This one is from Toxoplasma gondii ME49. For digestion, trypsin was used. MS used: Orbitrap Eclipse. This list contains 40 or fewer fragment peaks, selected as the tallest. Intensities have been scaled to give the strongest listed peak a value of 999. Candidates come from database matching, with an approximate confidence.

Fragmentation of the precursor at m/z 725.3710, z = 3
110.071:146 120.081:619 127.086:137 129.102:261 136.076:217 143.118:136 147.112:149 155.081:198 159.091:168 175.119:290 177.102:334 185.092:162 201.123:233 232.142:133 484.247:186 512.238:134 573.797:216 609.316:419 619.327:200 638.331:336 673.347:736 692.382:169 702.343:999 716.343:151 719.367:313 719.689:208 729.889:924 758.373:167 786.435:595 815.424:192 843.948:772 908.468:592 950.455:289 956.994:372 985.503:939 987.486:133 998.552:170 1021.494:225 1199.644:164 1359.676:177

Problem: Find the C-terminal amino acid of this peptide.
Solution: Residue: arginine (R).

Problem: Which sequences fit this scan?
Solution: GFGPEDLLQASSGETASPVRR (prob. 90%)

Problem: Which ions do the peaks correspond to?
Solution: y1 at 175.119; y11²⁺ at 573.797; y12²⁺ at 609.316; y13²⁺ at 673.347; y14²⁺ at 729.889; y15²⁺ at 786.435; y16²⁺ at 843.948; y17²⁺ at 908.468; y18²⁺ at 956.994; y18³⁺ at 638.331; y19²⁺ at 985.503; a2 at 177.102; p-H2O³⁺ at 719.367; p-NH3³⁺ at 719.689; internal GP-CO at 127.086; internal GP at 155.081; internal SP at 185.092; Imm-F at 120.081